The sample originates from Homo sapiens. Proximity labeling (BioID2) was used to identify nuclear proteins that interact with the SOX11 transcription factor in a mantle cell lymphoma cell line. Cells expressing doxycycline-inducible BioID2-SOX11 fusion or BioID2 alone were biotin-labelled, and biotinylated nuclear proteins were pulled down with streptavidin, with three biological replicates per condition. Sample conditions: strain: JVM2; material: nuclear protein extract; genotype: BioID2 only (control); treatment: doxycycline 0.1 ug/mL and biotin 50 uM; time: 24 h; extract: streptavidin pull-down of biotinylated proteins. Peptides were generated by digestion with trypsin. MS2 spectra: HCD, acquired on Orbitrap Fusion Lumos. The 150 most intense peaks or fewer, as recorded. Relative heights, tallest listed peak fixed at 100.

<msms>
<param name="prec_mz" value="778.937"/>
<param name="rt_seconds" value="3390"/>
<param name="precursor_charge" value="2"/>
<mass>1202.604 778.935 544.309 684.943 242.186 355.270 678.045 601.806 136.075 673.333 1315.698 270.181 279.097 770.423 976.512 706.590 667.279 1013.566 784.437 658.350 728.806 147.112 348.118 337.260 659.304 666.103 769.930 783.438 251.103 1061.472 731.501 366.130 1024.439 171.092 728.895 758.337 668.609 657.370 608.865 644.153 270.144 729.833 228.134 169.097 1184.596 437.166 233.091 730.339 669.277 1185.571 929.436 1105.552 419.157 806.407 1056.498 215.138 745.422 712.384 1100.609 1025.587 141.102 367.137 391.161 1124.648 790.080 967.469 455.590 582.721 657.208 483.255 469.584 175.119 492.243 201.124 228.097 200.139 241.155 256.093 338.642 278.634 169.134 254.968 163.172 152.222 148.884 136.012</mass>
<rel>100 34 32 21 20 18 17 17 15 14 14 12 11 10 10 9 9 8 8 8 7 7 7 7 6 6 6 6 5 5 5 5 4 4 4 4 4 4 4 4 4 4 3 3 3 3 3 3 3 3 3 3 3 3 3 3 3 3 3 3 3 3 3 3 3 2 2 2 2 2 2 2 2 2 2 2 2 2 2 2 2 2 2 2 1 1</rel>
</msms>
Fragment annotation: y1 +K at 147.11, y5 at 544.31, y7 +FD at 806.41, y9 +GL at 976.51, y10 +E at 1105.55, y11 +P at 1202.60, y11^2 at 601.81, y12 +I at 1315.70, y12^2 at 658.35, b2 +LK at 242.19, b3 +I at 355.27, b9 at 1013.57, y11-18 at 1184.60, y11-17 at 1185.57, b3-18 at 337.26, precursor-18^2 at 769.93, precursor-17^2 at 770.42, precursor^2 at 778.94, int PEGLFD at 659.30
Possible identities:
#1 LKIPEGLFDPSNVK: 99%
Modifications: none
Chemical formula: C72H117N17O21
Monoisotopic mass: 1555.8610 Da
Explained intensity: 51%
Bond coverage: 7 of 13
Source protein: Actin-like protein 6A (ACTL6A, O96019)
Residues: 302-315
Neutral mass: 1555.859 Da
Order not shown by the fragments: L1-K2, G6-L7, F8-D9, P10-V13